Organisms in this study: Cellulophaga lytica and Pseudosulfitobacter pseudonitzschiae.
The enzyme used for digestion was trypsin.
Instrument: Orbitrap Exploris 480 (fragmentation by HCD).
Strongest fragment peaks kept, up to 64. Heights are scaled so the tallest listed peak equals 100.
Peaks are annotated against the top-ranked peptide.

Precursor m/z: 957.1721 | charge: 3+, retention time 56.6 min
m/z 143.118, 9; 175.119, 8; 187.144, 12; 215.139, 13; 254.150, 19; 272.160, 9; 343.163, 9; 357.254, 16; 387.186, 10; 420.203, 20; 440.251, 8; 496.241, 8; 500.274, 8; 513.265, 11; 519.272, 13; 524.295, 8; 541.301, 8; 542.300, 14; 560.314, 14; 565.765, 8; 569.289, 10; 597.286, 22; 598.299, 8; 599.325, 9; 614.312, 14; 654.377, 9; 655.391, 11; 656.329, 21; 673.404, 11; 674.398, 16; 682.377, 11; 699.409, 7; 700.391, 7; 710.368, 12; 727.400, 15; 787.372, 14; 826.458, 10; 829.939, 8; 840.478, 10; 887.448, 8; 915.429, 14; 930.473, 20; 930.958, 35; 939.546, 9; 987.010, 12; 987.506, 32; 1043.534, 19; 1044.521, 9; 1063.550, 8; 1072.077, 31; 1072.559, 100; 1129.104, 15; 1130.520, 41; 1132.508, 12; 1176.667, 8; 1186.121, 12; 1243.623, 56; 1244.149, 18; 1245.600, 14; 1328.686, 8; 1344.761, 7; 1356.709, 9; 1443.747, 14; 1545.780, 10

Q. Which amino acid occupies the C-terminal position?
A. The residue is arginine (R).

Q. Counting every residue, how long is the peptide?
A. The peptide has 26 residues.

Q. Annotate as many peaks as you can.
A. 175.119 -> y1 +R; 420.203 -> y3 +NM; 519.272 -> y4 +V; 656.329 -> y5 +H; 787.372 -> y6 +M; 915.429 -> y7 +Q; 1130.520 -> y9 +SQ; 565.765 -> y9^2; 987.010 -> y17^2; 1043.534 -> y18^2 +L; 215.139 -> b2 +LT; 272.160 -> b3 +G; 500.274 -> b5 +ID; 614.312 -> b6 +N; 727.400 -> b7 +I; 1063.550 -> y19-NH3^2; 254.150 -> b3-H2O; 597.286 -> b6-NH3; 710.368 -> b7-NH3; 187.144 -> a2; 699.409 -> a7; 343.163 -> int. IDN; 387.186 -> int. TGID

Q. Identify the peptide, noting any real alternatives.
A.
1) LTGIDNIGLISDLTSIISQQMHVNMR 0.99

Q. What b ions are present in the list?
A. b2, b3, b5, b6 and b7.

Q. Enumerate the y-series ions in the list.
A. y1, y3, y4, y5, y6, y7, y9, y17 and y18.

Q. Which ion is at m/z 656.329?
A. Assignment for m/z 656.329: y5, i.e. the last 5 residues (HVNMR), charge 1+.